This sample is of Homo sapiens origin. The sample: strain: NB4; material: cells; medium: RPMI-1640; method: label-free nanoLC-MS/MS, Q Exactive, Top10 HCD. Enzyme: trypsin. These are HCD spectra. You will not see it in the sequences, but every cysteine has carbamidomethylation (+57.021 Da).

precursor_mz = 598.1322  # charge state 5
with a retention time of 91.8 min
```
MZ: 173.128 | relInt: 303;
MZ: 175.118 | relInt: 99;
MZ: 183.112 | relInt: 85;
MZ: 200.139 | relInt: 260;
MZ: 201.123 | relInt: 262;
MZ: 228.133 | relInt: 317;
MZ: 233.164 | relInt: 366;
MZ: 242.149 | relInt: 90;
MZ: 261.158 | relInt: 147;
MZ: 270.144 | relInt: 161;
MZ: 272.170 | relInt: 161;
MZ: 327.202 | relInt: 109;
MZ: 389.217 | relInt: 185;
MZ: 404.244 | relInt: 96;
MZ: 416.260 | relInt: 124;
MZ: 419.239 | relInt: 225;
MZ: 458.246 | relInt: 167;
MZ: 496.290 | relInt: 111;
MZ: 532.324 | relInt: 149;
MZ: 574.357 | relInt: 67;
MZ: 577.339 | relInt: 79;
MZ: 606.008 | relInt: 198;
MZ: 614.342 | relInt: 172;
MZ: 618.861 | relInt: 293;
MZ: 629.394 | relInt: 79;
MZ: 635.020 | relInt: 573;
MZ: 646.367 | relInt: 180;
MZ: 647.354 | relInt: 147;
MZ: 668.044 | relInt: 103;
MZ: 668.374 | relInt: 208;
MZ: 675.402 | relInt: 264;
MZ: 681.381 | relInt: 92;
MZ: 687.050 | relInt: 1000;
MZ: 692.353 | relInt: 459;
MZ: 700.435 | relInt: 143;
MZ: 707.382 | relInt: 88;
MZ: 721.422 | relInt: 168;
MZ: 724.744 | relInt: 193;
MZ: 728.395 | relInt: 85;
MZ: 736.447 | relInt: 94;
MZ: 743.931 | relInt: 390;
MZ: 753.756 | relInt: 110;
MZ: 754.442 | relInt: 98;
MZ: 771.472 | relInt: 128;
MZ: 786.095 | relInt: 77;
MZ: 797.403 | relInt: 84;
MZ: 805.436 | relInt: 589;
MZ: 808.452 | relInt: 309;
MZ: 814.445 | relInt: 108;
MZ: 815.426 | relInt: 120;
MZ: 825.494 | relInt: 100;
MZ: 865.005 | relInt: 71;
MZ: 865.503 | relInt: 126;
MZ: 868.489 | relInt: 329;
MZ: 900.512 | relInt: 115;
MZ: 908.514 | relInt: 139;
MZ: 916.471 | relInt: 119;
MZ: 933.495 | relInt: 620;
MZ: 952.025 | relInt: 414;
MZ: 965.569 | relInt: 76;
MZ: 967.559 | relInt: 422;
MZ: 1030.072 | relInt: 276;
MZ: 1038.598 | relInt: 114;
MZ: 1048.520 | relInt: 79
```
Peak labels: a2 = 173.128 | y1 = 175.118 | b2-18 = 183.112 | b2 = 201.123 | y4-17^2+ = 228.133 | b3-18 = 270.144 | internal LGGV = 327.202 | y13^3+ = 496.290 | y16^3+ = 606.008 | y11^2+ = 618.861 | y17^3+ = 635.020 | y18^3+ = 668.044 | y18^3+ 13C = 668.374 | y12^2+ = 675.402 | y19^3+ = 687.050 | y20^3+ = 724.744 | b8 = 728.395 | y13^2+ = 743.931 | y21^3+ = 753.756 | y14^2+ = 808.452 | b9 = 815.426 | y16^2+ = 908.514 | y17^2+ = 952.025 | y19^2+ = 1030.072
Hits: {"LSSLGGVNSLGVSSLEHITHSLLGRPLSR": "99%"}
Modified residues: none
Elemental formula: C129H220N40O41
Error: -3.8 ppm
Matched intensity: 47%
Protein: Peroxisomal ATPase PEX1 (PEX1, O43933)
Measured neutral mass: 2985.625 Da
Residues whose order the peaks leave open: L1-S2, S3-N8, S14-L15, T19-S28